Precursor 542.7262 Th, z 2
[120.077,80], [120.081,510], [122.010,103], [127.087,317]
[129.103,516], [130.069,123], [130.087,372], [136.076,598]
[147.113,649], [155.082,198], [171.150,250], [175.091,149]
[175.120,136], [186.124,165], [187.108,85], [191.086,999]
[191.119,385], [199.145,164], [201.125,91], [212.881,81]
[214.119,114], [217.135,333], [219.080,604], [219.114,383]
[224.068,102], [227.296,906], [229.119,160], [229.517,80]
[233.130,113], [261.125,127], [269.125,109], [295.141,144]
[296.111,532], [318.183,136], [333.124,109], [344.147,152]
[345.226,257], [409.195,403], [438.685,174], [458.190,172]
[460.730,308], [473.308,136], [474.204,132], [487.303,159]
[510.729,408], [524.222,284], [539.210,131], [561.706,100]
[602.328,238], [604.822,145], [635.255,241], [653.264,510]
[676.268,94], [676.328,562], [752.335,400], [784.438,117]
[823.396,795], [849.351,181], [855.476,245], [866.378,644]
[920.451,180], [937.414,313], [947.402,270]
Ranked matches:
1) M[Oxidation]ANVEDLC[Methylthio]K (confidence 99%)
Mods: oxidation on M1 and methylthio (MMTS) blocking on C8 | Chemical formula: C42H73N11O16S3 | Share of listed intensity explained: 45% | Bond coverage: 8 of 8 | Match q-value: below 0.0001 | From protein: Probable nucleolar protein 5-2 (NOP5-2, Q9MAB3) | Protein's organism: Arabidopsis thaliana | Residues the ladder does not order: none
Marked peaks: [(129.103, "y1-H2O"), (130.087, "y1-NH3"), (147.113, "y1"), (155.082, "b2-CH4SO"), (191.086, "a2"), (219.080, "b2"), (269.125, "b3-CH4SO"), (296.111, "y2"), (333.124, "b3"), (344.147, "internal VED"), (409.195, "y3"), (458.190, "internal NVED"), (510.729, "precursor-CH4SO 2+"), (524.222, "y4"), (635.255, "y5-H2O"), (653.264, "y5"), (676.268, "b6"), (752.335, "y6"), (849.351, "y7-NH3"), (866.378, "y7"), (937.414, "y8")]

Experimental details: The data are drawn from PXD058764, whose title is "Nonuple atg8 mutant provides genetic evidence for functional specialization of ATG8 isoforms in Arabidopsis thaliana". The biological source of the sample is Arabidopsis thaliana. The sample: strain: Col-0; material: seedlings, 7-day-old; extract: streptavidin pull-down of biotinylated proteins, on-bead trypsin digest. Proteins were cut into peptides with trypsin. MS2 spectra: HCD, acquired on Orbitrap Exploris 480.